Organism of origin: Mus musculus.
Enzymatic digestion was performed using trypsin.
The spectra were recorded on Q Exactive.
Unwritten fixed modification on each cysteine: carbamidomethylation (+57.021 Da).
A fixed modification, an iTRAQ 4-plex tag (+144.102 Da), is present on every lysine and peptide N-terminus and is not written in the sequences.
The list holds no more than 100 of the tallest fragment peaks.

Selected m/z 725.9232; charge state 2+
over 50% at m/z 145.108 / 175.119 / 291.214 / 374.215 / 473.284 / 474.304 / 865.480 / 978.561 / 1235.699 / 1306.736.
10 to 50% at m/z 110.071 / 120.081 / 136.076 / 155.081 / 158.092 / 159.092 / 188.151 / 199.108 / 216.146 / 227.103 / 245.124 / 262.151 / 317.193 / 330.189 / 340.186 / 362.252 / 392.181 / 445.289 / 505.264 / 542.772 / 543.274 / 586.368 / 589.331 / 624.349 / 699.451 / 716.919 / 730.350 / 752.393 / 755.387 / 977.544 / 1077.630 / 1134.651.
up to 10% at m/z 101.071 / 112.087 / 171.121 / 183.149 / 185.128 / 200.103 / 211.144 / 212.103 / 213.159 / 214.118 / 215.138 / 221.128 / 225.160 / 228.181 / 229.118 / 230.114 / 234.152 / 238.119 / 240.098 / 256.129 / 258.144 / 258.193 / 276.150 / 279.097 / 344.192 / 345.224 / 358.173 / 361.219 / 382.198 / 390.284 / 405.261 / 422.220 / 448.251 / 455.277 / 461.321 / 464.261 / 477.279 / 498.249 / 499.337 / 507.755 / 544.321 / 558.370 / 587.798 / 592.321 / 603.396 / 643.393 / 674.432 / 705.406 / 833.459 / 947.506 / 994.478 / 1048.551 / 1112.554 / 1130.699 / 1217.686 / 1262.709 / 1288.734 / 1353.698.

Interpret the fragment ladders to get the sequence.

The precursor ion at m/z 725.9232 carries charge 2+, so its neutral mass is 1449.832 Da.

Reading from the C-terminal end, the y series starts at water plus a proton (19.018):
y1 175.119: +156.101 = R
y2 262.151: +87.032 = S
y3 361.219: +99.068 = V
y4 474.304: +113.085 = L/I
y5 589.331: +115.027 = D
y6 752.393: +163.062 = Y
y7 865.480: +113.087 = L/I
y8 978.561: +113.081 = L/I
y9 1077.630: +99.069 = V
y10 1134.651: +57.021 = G
y11 1235.699: +101.048 = T
From the last y ion to the intact peptide (MH+): 215.14 = A with the terminal +144.10

b ladder from the N-terminus, baseline proton = 1.007:
b1 216.146: +215.139 = A with the terminal +144.10
b2 317.193: +101.047 = T
b3 374.215: +57.022 = G
b4 473.284: +99.069 = V
b5 586.368: +113.084 = L/I
b6 699.451: +113.083 = L/I
b8 977.544: +278.093 = a gap consistent with D + Y, or F + M, or M + M(+15.99)

The spectrum is assigned to ATGVLLYDLVSR, calculated mass 1449.831 Da. These steps cannot tell L from I.

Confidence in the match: very high
Fragment ions:
474.304 → y4
473.284 → b4
978.561 → y8
374.215 → b3
1235.699 → y11
175.119 → y1
865.480 → y7
145.108 → tag ion
586.368 → b5
445.289 → a4
1134.651 → y10
752.393 → y6
216.146 → b1
136.076 → Y immonium
188.151 → a1
977.544 → b8
392.181 → internal LYD
699.451 → b6
245.124 → y2-NH3
158.092 → y1-NH3
589.331 → y5
1077.630 → y9
716.919 → prec-H2O²⁺
262.151 → y2
317.193 → b2
505.264 → internal LLYD
361.219 → y3
279.097 → internal YD
213.159 → internal VL
455.277 → b4-H2O
1217.686 → y11-H2O
229.118 → internal DL
558.370 → a5
258.144 → internal TGV
344.192 → y3-NH3
112.087 → R-NH3 immonium